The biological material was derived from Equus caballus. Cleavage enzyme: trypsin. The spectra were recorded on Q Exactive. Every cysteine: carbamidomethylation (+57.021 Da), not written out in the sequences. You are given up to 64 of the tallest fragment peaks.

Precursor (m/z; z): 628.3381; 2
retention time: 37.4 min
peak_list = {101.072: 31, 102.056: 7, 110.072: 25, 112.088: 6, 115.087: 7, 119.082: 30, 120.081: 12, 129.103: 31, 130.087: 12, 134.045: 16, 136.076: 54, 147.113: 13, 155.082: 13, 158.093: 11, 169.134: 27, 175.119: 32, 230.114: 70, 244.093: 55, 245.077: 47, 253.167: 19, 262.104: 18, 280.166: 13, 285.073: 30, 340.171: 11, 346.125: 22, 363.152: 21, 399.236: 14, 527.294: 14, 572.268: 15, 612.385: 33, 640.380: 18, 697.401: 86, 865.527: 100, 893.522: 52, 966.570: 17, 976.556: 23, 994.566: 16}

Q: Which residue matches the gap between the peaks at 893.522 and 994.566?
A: Gap: 101.044 | Match: threonine (T) | Residue mass: 101.048

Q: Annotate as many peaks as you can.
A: y1 +D = 134.05, y2 +Q = 262.10, y3 +T = 363.15, b3 +LRE = 399.24, b4 +Q = 527.29, b5 +L = 640.38, b6 +G = 697.40, b8 +PV = 893.52, b9 +T = 994.57, y2-H2O = 244.09, y2-NH3 = 245.08, y3-NH3 = 346.13, b2-NH3 = 253.17, b9-H2O = 976.56, a5 = 612.39, a8 = 865.53, a9 = 966.57, int. GP = 155.08, int. TQ = 230.11, immonium Q = 101.07, immonium E = 102.06, immonium R-NH3 = 112.09

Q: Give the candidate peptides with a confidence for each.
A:
* LREQLGPVTQD [99%]